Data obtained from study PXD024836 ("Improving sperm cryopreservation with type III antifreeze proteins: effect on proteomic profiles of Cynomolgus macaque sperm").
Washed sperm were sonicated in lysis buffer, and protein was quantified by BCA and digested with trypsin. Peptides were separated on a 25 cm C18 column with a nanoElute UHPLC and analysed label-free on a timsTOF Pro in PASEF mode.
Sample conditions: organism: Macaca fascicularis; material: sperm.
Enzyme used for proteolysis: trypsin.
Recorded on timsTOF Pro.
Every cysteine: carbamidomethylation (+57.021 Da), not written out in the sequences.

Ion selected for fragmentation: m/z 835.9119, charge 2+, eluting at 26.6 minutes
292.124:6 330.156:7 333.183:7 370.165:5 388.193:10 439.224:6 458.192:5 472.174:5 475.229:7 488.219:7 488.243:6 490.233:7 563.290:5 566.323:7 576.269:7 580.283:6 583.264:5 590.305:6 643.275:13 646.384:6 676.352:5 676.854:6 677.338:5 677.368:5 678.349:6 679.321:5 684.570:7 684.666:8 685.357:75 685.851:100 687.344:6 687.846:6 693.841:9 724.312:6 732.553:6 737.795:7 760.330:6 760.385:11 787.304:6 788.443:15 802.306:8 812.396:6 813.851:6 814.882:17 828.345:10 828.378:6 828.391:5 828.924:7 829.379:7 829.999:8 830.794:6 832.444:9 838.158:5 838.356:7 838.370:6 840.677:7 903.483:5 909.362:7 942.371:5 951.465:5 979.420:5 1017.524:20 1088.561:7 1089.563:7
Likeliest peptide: ATEPPSANAGELSLASR 0.90
Modified residues: none
Formula: C69H115N21O27
Mass error: -10.7 ppm
Bonds covered: 7 of 16
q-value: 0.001
Measured neutral mass: 1669.809 Da
Order taken from the database: A1-E3, P4-S6, G10-E11, L12-L14, A15-R17
Fragment matches:
292.124 6 ?
330.156 7 ?
333.183 7 y3
370.165 5 ?
388.193 10 ?
439.224 6 ?
458.192 5 ?
472.174 5 ?
475.229 7 ?
488.219 7 ?
488.243 6 ?
490.233 7 ?
563.290 5 ?
566.323 7 ?
576.269 7 ?
580.283 6 ?
583.264 5 b6
590.305 6 ?
643.275 13 ?
646.384 6 y6
676.352 5 y14-H2O++
676.854 6 y14-H2O++ isotope
677.338 5 ?
677.368 5 ?
678.349 6 ?
679.321 5 ?
684.570 7 ?
684.666 8 ?
685.357 75 y14++
685.851 100 ?
687.344 6 ?
687.846 6 ?
693.841 9 ?
724.312 6 ?
732.553 6 ?
737.795 7 ?
760.330 6 ?
760.385 11 ?
787.304 6 ?
788.443 15 ?
802.306 8 ?
812.396 6 ?
813.851 6 ?
814.882 17 ?
828.345 10 ?
828.378 6 ?
828.391 5 ?
828.924 7 ?
829.379 7 ?
829.999 8 ?
830.794 6 ?
832.444 9 y8
838.158 5 ?
838.356 7 ?
838.370 6 ?
840.677 7 ?
903.483 5 y9
909.362 7 ?
942.371 5 ?
951.465 5 ?
979.420 5 ?
1017.524 20 y10
1088.561 7 y11
1089.563 7 y11 isotope